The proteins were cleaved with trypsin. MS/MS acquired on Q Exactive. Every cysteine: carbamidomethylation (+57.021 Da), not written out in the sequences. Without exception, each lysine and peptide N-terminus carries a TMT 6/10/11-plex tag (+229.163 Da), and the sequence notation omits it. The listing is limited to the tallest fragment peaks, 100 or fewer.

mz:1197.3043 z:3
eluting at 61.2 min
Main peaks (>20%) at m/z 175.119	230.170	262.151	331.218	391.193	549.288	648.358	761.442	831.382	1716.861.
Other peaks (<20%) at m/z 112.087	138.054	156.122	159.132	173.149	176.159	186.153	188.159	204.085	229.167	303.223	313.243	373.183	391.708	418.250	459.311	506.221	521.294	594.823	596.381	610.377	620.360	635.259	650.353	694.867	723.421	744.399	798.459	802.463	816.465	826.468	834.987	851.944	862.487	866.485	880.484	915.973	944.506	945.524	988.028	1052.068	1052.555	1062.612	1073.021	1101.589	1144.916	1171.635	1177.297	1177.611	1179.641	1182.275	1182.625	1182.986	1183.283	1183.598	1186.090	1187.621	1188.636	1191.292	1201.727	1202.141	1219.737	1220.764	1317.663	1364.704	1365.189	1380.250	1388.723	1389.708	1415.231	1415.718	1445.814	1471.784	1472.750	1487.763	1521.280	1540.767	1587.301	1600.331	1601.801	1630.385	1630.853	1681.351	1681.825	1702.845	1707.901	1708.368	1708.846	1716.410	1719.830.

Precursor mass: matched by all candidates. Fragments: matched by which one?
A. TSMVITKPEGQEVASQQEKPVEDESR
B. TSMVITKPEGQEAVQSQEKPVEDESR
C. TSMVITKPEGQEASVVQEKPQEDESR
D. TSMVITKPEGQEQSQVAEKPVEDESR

The answer is D.

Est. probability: 99%
Identified fragments: 175.119 y1 | 262.151 y2 | 391.193 y3 | 506.221 y4 | 635.259 y5 | 831.382 y7 | 1188.636 y8 | 594.823 y8++ | 1317.663 y9 | 1388.723 y10 | 694.867 y10++ | 1487.763 y11 | 744.399 y11++ | 851.944 y13++ | 915.973 y14++ | 1073.021 y17++ | 1186.090 y19++ | 1364.704 y20++ | 1415.231 y21++ | 1471.784 y22++ | 331.218 b1 | 418.250 b2 | 549.288 b3 | 648.358 b4 | 761.442 b5 | 862.487 b6 | 1219.737 b7 | 610.377 b7++ | 723.421 b9++ | 880.484 b12++ | 944.506 b13++ | 988.028 b14++ | 1052.068 b15++ | 1101.589 b16++ | 1380.250 b19++ | 1600.331 b23++ | 1708.368 b25++ | 373.183 y3-H2O | 1201.727 b7-H2O | 303.223 a1 | 521.294 a3 | 620.360 a4 | 1191.292 parent-H2O+++ | 459.311 TK internal | 112.087 imm(R-NH3) | 230.170 cleaved tag